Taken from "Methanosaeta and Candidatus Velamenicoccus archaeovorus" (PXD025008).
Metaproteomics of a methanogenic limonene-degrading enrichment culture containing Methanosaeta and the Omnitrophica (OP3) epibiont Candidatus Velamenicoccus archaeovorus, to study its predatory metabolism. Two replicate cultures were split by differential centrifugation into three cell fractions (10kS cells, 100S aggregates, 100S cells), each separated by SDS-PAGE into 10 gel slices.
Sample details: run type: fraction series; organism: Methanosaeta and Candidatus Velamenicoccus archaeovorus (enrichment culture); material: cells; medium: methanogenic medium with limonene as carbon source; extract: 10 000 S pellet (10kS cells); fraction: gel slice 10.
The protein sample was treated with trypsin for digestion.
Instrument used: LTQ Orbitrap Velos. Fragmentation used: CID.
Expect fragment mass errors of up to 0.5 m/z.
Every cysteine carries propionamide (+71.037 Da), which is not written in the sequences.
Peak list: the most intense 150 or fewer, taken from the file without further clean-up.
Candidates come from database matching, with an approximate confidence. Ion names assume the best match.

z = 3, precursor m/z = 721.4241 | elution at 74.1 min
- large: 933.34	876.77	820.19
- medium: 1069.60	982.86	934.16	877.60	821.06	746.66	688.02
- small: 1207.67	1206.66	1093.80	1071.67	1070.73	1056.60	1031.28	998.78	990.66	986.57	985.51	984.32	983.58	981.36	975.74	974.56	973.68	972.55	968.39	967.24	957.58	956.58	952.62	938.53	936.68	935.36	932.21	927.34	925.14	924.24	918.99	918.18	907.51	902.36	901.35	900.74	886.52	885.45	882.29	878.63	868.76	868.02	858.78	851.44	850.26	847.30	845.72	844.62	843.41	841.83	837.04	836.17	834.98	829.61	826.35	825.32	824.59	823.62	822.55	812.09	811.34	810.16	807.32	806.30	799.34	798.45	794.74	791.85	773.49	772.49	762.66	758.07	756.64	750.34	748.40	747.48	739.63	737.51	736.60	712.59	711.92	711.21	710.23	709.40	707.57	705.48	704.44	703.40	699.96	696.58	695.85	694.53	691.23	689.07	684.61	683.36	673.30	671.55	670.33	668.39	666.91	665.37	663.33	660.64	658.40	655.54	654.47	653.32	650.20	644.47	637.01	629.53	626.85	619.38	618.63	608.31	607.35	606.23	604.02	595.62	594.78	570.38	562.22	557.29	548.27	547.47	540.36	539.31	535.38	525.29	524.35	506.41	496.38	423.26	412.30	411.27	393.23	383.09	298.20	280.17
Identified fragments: b3 298.20, b4 411.27, b4 M+1 412.30, b5 524.35, b5 M+1 525.29, b6 671.55, y18(3+) 688.02, y13(2+) 746.66, b7 772.49, b7 M+1 773.49, y14(2+) 820.19, y15(2+) 876.77, y16(2+) 933.34, y17(2+) 982.86, y9 1069.60, y9 M+1 1070.73, y10 1206.66, y10 M+1 1207.67
Peptide candidates:
1. TPVIIFTAIHPETIIQQIK, probability 99%
Chemical formula: C102H168N24O27
Calculated monoisotopic mass: 2161.2511 Da
Matched intensity: 46%
Neutral mass: 2161.250 Da
Order taken from the database: A8-I9, P11-K19